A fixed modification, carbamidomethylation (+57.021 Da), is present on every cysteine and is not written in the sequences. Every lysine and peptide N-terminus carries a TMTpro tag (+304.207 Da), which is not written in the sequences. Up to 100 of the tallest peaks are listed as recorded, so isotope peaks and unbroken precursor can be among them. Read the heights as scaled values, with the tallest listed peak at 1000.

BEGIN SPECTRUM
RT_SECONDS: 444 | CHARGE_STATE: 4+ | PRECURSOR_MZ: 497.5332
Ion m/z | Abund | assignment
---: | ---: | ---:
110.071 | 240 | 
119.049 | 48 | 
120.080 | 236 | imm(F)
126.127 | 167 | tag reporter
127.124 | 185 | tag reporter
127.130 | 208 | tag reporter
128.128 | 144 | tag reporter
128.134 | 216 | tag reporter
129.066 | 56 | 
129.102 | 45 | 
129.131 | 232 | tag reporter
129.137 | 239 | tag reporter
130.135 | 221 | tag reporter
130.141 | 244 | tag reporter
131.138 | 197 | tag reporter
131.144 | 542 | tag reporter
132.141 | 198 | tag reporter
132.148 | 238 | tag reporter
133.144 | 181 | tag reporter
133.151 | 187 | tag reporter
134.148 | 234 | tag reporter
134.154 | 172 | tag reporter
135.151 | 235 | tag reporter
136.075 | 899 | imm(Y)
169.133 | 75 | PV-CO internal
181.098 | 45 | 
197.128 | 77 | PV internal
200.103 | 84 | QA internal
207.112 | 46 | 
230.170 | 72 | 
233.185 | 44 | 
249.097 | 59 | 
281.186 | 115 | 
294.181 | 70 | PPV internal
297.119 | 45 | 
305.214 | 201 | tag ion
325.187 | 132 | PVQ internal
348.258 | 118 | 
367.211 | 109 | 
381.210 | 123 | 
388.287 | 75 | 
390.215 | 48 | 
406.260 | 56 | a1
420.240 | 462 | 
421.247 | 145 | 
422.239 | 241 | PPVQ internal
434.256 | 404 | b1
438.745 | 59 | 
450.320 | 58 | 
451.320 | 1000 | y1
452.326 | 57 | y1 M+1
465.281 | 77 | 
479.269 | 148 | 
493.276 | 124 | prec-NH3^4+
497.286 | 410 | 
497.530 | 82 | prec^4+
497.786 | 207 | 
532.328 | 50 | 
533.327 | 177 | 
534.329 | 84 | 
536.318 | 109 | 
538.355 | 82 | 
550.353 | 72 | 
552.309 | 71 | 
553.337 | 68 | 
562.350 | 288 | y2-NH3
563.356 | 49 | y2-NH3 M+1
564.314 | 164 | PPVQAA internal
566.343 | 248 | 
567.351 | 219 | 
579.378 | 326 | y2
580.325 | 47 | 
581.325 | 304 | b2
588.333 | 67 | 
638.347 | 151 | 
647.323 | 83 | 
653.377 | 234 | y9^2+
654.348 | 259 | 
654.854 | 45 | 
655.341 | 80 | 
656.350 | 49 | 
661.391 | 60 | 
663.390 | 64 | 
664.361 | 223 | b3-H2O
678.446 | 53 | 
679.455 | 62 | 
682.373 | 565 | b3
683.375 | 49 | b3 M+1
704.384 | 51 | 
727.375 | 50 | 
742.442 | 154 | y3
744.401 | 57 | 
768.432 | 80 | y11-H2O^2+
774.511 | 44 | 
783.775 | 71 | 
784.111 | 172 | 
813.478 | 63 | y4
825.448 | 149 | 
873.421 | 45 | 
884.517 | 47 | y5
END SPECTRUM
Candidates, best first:
* EFTPPVQAAYQK - high
Modified residues: only the fixed ones | Molecular formula: C80[13C]14H145N17[15N]4O25 | Calculated monoisotopic mass: 1986.1072 Da | Precursor error: -1.7 ppm | Share of listed intensity explained: 64% | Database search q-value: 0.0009 | Source protein: Hemoglobin subunit beta (HBB, P68871)

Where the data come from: Taxonomy: Homo sapiens. Cleaved with trypsin. The fragmentation method was HCD, and the measurements were made on Orbitrap Astral.